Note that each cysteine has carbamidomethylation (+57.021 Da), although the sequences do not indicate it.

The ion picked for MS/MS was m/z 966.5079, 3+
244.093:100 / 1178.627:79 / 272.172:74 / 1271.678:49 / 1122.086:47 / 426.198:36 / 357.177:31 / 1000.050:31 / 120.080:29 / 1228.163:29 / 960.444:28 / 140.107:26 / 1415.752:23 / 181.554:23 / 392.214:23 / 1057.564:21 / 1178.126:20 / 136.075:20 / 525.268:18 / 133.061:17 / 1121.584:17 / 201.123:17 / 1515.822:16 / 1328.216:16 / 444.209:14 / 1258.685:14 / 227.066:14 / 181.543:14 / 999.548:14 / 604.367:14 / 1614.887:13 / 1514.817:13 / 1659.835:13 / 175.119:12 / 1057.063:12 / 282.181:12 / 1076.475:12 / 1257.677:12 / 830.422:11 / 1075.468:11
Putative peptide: DQLSVLEN(deam)GVDIVVGTPGRLDDLVSTGK (85%); or something unlisted (15%)
Formula: C124H209N33O46 | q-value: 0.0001 | Species: Homo sapiens | Measured neutral mass: 2896.502 Da
Peaks accounted for:
244.093:100 "b2" / 1178.627:79 "?" / 272.172:74 "?" / 1271.678:49 "?" / 1122.086:47 "?" / 426.198:36 "b4-H2O" / 357.177:31 "b3" / 1000.050:31 "y20++ M+1" / 120.080:29 "?" / 1228.163:29 "?" / 960.444:28 "?" / 140.107:26 "?" / 1415.752:23 "y14" / 181.554:23 "?" / 392.214:23 "y4" / 1057.564:21 "y21++ M+1" / 1178.126:20 "y23++" / 136.075:20 "?" / 525.268:18 "b5-H2O" / 133.061:17 "?" / 1121.584:17 "y22++" / 201.123:17 "?" / 1515.822:16 "y15 M+1" / 1328.216:16 "?" / 444.209:14 "b4" / 1258.685:14 "y12 M+1" / 227.066:14 "b2-NH3" / 181.543:14 "?" / 999.548:14 "y20++" / 604.367:14 "y6" / 1614.887:13 "?" / 1514.817:13 "y15" / 1659.835:13 "?" / 175.119:12 "?" / 1057.063:12 "y21++" / 282.181:12 "?" / 1076.475:12 "?" / 1257.677:12 "y12" / 830.422:11 "?" / 1075.468:11 "?"

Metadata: The study covers Escherichia coli and Homo sapiens. Conditions of this sample: strain: A549; material: cells; treatment: 4% formaldehyde fixation; dose: 1 mM labeling reagent; time: 30 min labeling; medium: Ham's F-12K with 10% FBS. The proteins had been digested by trypsin. Acquired on Orbitrap Eclipse with HCD.